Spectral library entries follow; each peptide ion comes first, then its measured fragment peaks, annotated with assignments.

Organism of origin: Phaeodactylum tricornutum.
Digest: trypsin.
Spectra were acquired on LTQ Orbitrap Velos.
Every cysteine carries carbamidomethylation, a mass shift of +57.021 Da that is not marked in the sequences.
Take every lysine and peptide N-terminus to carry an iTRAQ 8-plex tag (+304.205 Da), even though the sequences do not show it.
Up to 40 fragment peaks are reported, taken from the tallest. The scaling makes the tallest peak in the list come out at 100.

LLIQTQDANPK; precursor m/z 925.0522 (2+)
139.087 5
141.094 10
143.101 9
145.108 12
147.109 11
149.116 8
165.117 4
201.184 32
203.184 15
205.190 7
219.194 19
221.194 13
223.201 5
230.113 5 int QT
304.226 7
305.210 25 whole tag
330.183 6
345.140 4 int TQD
348.197 4
390.297 14 a1
417.289 6
418.293 100 b1
451.316 10 y1
456.171 4
503.384 12 a2
531.377 71 b2
547.370 5
548.367 74 y2
616.464 7 a3
644.462 31 b3
662.410 5 y3
733.446 9 y4
772.522 14 b4
848.472 4 y5
855.564 4 b5-18
873.558 5 b5
1001.622 4 b6
1116.652 10 b7
1187.690 6 b8
1301.732 8 b9
Match confidence: secure

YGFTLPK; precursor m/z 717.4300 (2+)
141.101 6
145.108 9
149.116 5
201.184 7
219.194 26
221.194 8
223.200 9
259.092 7
305.209 18 whole tag
451.315 13 y1
468.273 24 b1
508.340 6
525.294 5 b2
548.369 35 y2
672.361 8 b3
685.863 6
688.386 6
696.036 16
696.408 11
696.740 100
708.445 11
711.725 6
713.134 10
713.403 5
719.439 6
762.496 7 y4
815.527 5
868.488 5 b5-18
886.497 25 b5
887.486 10
924.085 5
924.500 10
966.595 25 y6
1129.652 57
1175.702 5
1211.692 5
1214.667 6
1215.677 19
1289.755 6
1291.742 5
Match confidence: secure